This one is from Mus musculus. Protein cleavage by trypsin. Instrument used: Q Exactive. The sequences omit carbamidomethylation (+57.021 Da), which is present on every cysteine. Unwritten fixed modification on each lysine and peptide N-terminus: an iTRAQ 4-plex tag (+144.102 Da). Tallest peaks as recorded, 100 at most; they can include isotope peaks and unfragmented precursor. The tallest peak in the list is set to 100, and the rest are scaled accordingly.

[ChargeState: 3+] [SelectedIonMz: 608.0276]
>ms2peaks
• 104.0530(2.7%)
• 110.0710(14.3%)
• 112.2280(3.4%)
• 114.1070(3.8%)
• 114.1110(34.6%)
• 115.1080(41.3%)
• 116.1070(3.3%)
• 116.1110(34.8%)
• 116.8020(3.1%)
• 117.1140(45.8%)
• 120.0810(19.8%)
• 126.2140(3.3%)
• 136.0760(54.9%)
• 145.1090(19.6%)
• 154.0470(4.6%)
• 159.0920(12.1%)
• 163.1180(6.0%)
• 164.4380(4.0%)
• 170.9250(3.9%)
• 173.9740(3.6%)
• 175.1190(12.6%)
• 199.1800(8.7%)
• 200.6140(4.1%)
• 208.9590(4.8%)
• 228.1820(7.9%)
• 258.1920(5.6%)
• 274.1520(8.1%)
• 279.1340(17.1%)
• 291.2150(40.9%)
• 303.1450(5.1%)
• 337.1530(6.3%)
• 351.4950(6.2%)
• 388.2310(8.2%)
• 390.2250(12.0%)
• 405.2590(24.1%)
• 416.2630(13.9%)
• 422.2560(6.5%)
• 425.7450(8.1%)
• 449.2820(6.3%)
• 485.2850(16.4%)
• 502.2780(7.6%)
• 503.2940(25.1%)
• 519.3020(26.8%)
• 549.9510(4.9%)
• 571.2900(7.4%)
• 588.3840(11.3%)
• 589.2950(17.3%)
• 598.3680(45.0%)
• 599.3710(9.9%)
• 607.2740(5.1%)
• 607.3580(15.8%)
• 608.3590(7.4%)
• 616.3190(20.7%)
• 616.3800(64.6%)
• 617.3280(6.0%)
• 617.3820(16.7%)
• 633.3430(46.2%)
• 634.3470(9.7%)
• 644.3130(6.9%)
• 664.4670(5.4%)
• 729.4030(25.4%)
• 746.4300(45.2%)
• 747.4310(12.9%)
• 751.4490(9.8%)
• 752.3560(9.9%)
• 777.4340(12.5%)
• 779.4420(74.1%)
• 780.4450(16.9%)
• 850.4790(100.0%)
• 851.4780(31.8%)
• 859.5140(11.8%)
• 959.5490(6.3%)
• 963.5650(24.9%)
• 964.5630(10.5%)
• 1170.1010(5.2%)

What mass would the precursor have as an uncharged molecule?
Using (m/z − 1.00728) × 3, the mass is 1821.061 Da.

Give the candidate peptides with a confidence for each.
GLTSLYALILNNNK
How sure: 99%

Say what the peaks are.
291.2150 = y1, 405.2590 = y2, 519.3020 = y3, 633.3430 = y4, 746.4300 = y5, 859.5140 = y6, 416.2630 = b3, 503.2940 = b4, 616.3800 = b5, 779.4420 = b6, 850.4790 = b7, 963.5650 = b8, 388.2310 = y2-NH3, 502.2780 = y3-NH3, 616.3190 = y4-NH3, 729.4030 = y5-NH3, 485.2850 = b4-H2O, 598.3680 = b5-H2O, 588.3840 = a5, 751.4490 = a6, 136.0760 = imm. Y, 145.1090 = intact tag, 114.1070 = tag reporter, 114.1110 = tag reporter, 115.1080 = tag reporter, 116.1070 = tag reporter, 116.1110 = tag reporter, 117.1140 = tag reporter, 599.3710 = b5-H2O 13C, 617.3280 = y4-NH3 13C, 617.3820 = b5 13C, 634.3470 = y4 13C, 747.4310 = y5 13C, 780.4450 = b6 13C, 851.4780 = b7 13C, 964.5630 = b8 13C

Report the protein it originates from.
Asporin (Aspn, Q99MQ4), residues 117 to 130.

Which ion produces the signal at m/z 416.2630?
Identity of m/z 416.2630: b3 - the first 3 residues (GLT), charge 1+.

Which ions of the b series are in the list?
b3, b4, b5, b6, b7 and b8.

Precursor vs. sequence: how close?
Compared with the calculated m/z (608.0274), the error amounts to +0.3 ppm.